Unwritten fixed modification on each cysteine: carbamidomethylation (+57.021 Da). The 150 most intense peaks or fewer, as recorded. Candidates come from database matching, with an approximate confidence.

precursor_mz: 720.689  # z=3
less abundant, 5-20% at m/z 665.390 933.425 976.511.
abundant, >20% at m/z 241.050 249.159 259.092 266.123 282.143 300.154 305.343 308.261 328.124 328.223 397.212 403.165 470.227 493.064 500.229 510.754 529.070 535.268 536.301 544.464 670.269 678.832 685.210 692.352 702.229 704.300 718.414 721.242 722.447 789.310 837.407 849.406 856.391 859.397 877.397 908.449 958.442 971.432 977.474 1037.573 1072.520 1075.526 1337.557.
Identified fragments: {"259.092": "b2", "536.301": "y4", "837.407": "y6", "859.397": "b8-H2O", "877.397": "b8", "908.449": "y7", "958.442": "b9-H2O"}
Candidates, best first:
* EEAETFGLVIYAWDEFLK (probable)
Modifications: none
Elemental formula: C103H146N20O31
Calculated mass: 2159.0463 Da
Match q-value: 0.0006
Measured neutral mass: 2159.045 Da
Residues whose order the peaks leave open: A3-L8, V9-Y11, W13-D14, E15-K18

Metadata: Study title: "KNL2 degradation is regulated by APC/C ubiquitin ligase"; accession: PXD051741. The sample analysed here came from Arabidopsis thaliana. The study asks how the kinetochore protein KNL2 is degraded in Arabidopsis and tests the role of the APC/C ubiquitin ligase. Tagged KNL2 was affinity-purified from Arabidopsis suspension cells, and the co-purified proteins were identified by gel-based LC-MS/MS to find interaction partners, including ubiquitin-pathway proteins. Recorded for this sample: extract: IgG bead affinity purification, in-gel tryptic digest. Proteins were subjected to digestion with trypsin. Acquisition was done on maXis.